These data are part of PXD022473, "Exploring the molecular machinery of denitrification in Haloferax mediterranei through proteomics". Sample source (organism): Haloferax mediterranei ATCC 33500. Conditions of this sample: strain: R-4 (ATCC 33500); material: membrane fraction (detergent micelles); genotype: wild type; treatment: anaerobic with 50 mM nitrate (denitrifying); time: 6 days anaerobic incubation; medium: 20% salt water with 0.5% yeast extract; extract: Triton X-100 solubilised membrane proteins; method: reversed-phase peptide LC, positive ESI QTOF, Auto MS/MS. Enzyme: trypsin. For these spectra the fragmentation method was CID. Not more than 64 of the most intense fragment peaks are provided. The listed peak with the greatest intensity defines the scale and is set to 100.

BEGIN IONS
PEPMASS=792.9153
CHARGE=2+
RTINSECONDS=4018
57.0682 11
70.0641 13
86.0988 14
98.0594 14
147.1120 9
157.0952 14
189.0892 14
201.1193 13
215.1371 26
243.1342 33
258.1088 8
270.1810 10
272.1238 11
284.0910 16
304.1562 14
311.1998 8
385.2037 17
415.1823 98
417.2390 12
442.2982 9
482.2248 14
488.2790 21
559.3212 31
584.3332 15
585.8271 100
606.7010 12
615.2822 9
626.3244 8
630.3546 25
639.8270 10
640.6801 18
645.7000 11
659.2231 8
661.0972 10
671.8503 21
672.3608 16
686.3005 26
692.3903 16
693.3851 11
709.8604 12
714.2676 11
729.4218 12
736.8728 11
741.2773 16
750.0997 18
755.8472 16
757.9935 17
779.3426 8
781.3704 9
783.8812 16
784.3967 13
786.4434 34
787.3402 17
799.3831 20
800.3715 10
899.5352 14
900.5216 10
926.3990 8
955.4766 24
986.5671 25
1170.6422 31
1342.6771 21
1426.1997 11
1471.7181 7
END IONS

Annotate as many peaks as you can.
70.0641 = P immonium; 86.0988 = L/I immonium; 157.0952 = int(GV); 215.1371 = a2; 243.1342 = b2; 270.1810 = int(LGV); 272.1238 = int(PSS); 304.1562 = y2; 415.1823 = b4; 417.2390 = y3; 488.2790 = y4; 559.3212 = y5; 585.8271 = y12++; 630.3546 = y6; 671.8503 = y14++; 686.3005 = b7; 729.4218 = y7; 781.3704 = b8-H2O; 784.3967 = prec-NH3++; 786.4434 = y8; 799.3831 = b8; 899.5352 = y9; 955.4766 = b10; 986.5671 = y10; 1170.6422 = y12; 1342.6771 = y14; 1471.7181 = y15

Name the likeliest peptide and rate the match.
IEGDPSSLGVAAALER
Match confidence: 0.99

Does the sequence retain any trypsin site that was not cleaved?
Missed sites: 0.

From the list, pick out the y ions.
y2, y3, y4, y5, y6, y7, y8, y9, y10, y12, y14 and y15.

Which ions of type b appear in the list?
b2, b4, b7, b8 and b10.